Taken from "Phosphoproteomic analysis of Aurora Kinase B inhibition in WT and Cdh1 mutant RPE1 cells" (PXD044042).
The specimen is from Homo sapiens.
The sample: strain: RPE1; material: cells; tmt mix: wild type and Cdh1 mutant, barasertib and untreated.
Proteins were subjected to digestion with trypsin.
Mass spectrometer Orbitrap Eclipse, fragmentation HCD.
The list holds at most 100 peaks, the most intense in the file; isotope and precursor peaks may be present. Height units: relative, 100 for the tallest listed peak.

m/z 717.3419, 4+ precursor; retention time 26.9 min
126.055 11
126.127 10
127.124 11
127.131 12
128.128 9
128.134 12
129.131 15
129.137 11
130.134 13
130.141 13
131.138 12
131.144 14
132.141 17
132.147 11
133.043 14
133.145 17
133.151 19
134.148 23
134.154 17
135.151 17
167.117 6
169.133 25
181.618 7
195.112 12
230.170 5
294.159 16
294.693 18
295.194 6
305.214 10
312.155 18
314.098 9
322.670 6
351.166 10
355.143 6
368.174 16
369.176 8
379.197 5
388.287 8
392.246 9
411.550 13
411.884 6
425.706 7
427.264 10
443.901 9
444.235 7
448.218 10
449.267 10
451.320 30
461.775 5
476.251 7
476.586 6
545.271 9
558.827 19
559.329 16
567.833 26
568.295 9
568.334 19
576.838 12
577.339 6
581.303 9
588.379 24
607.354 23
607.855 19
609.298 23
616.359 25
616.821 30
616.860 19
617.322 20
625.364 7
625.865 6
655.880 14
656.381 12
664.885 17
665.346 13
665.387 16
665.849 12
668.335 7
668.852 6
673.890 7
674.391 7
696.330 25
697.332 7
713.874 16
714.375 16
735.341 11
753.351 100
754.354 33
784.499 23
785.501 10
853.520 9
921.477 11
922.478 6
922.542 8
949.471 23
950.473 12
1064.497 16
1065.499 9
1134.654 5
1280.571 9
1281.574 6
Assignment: [TMTpro]-SGC[Carbamidomethyl]SGPVDSEC[Carbamidomethyl]PPPPSS[Phospho]PVHK[TMTpro]
Posterior probability: 0.99
PTMs: a TMTpro tag on the N-terminus, carbamidomethylation on C3, carbamidomethylation on C11, phosphorylation on S17 and a TMTpro tag on K21
Calculated monoisotopic mass: 2865.3324 Da
Precursor mass error: +2.1 ppm
Matched intensity: 77%
Bond coverage: 16 of 20
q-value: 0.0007
Source protein: Actin filament-associated protein 1 (AFAP1, Q8N556)
Species: Homo sapiens
Observed mass: 2865.338 Da
Termini: one end was not made by the enzyme
Order not fixed by the main ion series: P6-V7, S9-E10, P15-S16, P18-V19
Ion assignments:
| m/z | ion |
|---|---|
| 753.351 | b5 |
| 754.354 | b5+i |
| 451.320 | y1 |
| 616.821 | y8(2+) |
| 567.833 | y8-H3PO4(2+) |
| 616.359 | y9-H3PO4(2+) |
| 696.330 | b4 |
| 588.379 | y2 |
| 949.471 | b7 |
| 609.298 | b3 |
| 784.499 | y4 |
| 134.148 | reporter ion |
| 617.322 | y8(2+)+i |
| 568.334 | y8-H3PO4(2+)+i |
| 133.151 | reporter ion |
| 616.860 | y9-H3PO4(2+)+i |
| 294.693 | y2(2+) |
| 312.155 | PVD internal |
| 132.141 | reporter ion |
| 133.145 | reporter ion |
| 134.154 | reporter ion |
| 135.151 | reporter ion |
| 664.885 | y10-H3PO4(2+) |
| 714.375 | y10(2+)+i |
| 713.874 | y10(2+) |
| 1064.497 | b8 |
| 665.387 | y10-H3PO4(2+)+i |
| 129.131 | reporter ion |
| 131.144 | reporter ion |
| 133.043 | Imm-C(cam) |
| 665.346 | y9(2+) |
| 130.134 | reporter ion |
| 130.141 | reporter ion |
| 411.550 | y8(3+) |
| 131.138 | reporter ion |
| 665.849 | y9(2+)+i |
| 195.112 | PP internal |
| 128.134 | reporter ion |
| 127.131 | reporter ion |
| 950.473 | b7+i |
| 129.137 | reporter ion |
| 735.341 | b5-H2O |
| 921.477 | a7 |
| 127.124 | reporter ion |
| 132.147 | reporter ion |
| 427.264 | y5-H3PO4(2+) |
| 126.127 | reporter ion |
| 449.267 | b2 |
| 305.214 | whole tag |
| 785.501 | y4+i |
| 392.246 | b1 |
| 568.295 | y7(2+) |
| 1065.499 | b8+i |
| 128.128 | reporter ion |
| 581.303 | a3 |
| 1280.571 | b10 |
| 853.520 | y5-H3PO4 |
| 443.901 | y9(3+) |
| 369.176 | GPVD internal |
| 476.251 | y5(2+) |
| 444.235 | y9(3+)+i |
| 697.332 | b4+i |
| 668.335 | a4 |
| 355.143 | C[Carbamidomethyl]PP internal |
| 411.884 | y8(3+)+i |
| 922.478 | a7+i |
| 167.117 | PP-CO internal |
| 1281.574 | b10+i |
| 295.194 | y2(2+)+i |
| 379.197 | y7(3+) |
| 1134.654 | y8-H3PO4 |